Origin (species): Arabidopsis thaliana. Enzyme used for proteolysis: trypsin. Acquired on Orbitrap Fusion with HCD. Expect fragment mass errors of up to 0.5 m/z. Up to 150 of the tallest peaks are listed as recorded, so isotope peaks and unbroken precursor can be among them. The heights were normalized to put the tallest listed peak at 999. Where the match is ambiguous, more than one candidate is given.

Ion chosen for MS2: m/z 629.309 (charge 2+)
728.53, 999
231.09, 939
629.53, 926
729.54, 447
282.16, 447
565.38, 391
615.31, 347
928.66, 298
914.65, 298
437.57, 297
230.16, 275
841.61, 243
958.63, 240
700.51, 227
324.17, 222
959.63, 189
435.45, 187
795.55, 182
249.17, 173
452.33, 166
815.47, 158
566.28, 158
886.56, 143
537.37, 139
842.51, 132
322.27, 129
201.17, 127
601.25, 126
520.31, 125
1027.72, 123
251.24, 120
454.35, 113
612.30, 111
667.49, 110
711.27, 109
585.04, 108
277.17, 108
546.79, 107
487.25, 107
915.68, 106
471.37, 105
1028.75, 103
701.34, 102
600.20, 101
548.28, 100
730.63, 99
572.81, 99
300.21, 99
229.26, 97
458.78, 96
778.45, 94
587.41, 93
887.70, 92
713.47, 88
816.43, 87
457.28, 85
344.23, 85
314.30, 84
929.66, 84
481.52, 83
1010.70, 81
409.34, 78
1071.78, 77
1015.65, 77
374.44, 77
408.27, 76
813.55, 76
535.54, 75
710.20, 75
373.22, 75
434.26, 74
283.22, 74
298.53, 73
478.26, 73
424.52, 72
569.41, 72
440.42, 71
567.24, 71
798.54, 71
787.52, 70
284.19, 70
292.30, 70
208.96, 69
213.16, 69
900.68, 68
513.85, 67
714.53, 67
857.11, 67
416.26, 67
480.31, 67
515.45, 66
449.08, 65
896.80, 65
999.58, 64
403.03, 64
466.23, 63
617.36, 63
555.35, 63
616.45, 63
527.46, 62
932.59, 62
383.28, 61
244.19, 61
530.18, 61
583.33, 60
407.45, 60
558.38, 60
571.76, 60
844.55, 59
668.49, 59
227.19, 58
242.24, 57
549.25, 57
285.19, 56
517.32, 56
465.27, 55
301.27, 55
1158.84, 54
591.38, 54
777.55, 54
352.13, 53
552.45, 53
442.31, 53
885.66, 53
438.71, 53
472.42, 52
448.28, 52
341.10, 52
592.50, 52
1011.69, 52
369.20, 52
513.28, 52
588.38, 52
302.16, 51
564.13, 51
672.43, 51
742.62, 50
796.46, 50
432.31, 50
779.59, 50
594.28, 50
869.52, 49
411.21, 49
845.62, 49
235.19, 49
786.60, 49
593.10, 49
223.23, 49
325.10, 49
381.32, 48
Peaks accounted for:
y(2): 231.09
b(3)-H2O: 282.16
b(3): 300.21
y(3): 344.23
a(4): 435.45
y(4): 481.52
y(5): 552.45
b(5): 591.38
y(6): 667.49
y(6) isotope: 668.49
y(7)-NH3: 778.45
y(7)-NH3 isotope: 779.59
y(7): 795.55
y(7) isotope: 796.46
b(8): 914.65
b(8) isotope: 915.68
y(8): 958.63
y(8) isotope: 959.63
b(9)-NH3: 1010.70
b(9)-NH3 isotope: 1011.69
b(9): 1027.72
Possible identities:
1. VSLYQDAHIPD | 99%
Monoisotopic mass: 1256.6037 Da; Explained intensity: 21%; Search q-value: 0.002; Neutral mass: 1256.603 Da; Termini: one end was not made by the enzyme